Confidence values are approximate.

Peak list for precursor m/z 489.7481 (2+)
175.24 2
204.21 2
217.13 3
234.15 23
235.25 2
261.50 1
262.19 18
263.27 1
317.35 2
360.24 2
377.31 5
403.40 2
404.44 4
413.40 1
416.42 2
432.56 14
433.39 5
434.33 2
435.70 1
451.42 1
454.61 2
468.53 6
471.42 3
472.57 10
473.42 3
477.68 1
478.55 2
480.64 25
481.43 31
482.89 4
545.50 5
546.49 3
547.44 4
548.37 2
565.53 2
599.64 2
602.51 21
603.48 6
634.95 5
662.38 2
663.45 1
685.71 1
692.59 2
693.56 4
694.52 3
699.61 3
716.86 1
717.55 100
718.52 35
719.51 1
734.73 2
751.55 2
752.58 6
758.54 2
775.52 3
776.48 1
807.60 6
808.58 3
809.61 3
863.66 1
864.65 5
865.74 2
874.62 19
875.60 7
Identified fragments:
317.35 → y3
432.56 → y4
545.50 → y5
602.51 → y6
717.55 → y7
864.65 → y8
262.19 → b2
377.31 → b3
547.44 → b5
662.38 → b6
775.52 → b7
699.61 → y7-H2O
234.15 → a2
480.64 → precursor-H2O^2
433.39 → y4 M+1
548.37 → b5 M+1
603.48 → y6 M+1
718.52 → y7 M+1
776.48 → b7 M+1
865.74 → y8 M+1
ID: NFDGLDLGK
Posterior probability: 0.99
Mods: none | Molecular formula: C43H67N11O15 | Precursor mass error: -0.2 ppm | Backbone bonds with an ion: 7 of 8 | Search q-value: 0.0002 | Protein: (S)-2-hydroxy-acid oxidase (SELMODRAFT_266585, D8QNN2) | Location: 186-194 | Taxon: Selaginella moellendorffii | Precursor neutral mass: 977.482 Da | Residues whose order the peaks leave open: G8-K9

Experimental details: Source species: Selaginella moellendorffii. Sample details: run type: fraction series; material: green tissue; extract: native protein extract, size exclusion chromatography; fraction: SEC fraction 12. The peptides come from proteins digested with trypsin. What were the spectra measured on? Orbitrap Fusion Lumos. Fragment tolerance: 0.5 m/z.